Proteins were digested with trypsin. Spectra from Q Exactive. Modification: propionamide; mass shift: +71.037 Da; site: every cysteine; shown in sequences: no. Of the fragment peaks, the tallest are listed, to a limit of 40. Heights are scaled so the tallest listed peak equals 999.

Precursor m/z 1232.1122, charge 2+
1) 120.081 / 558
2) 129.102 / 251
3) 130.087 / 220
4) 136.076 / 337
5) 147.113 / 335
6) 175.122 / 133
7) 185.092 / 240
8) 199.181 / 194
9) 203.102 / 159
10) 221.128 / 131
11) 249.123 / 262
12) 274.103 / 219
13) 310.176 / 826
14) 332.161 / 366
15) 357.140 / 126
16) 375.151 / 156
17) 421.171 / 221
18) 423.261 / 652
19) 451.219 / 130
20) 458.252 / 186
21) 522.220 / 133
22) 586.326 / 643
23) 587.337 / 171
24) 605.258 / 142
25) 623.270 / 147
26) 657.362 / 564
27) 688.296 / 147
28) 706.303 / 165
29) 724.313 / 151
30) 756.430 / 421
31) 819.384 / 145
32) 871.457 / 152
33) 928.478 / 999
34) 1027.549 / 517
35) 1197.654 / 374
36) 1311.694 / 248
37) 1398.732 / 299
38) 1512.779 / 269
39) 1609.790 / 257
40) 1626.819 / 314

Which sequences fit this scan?
TTFTGDTLNNSNGLVGDVAYLYK (prob. 0.99)

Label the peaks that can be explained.
120.081: Imm-F | 129.102: y1-H2O | 130.087: y1-NH3 | 136.076: Imm-Y | 147.113: y1 | 185.092: b2-H2O | 203.102: b2 | 221.128: internal TF-CO | 249.123: internal TF | 274.103: internal TGD | 310.176: y2 | 332.161: b3-H2O | 375.151: internal TGDT | 421.171: internal FTGD | 423.261: y3 | 451.219: b4 | 586.326: y4 | 605.258: b6-H2O | 623.270: b6 | 657.362: y5 | 706.303: b7-H2O | 724.313: b7 | 756.430: y6 | 819.384: b8-H2O | 871.457: y7 | 928.478: y8 | 1027.549: y9 | 1197.654: y11 | 1311.694: y12 | 1398.732: y13 | 1512.779: y14 | 1609.790: y15-NH3 | 1626.819: y15

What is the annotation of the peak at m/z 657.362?
The peak at m/z 657.362 is the ion y5, which here means the last 5 residues (AYLYK), charge 1+.

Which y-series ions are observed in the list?
y1, y2, y3, y4, y5, y6, y7, y8, y9, y11, y12, y13, y14 and y15.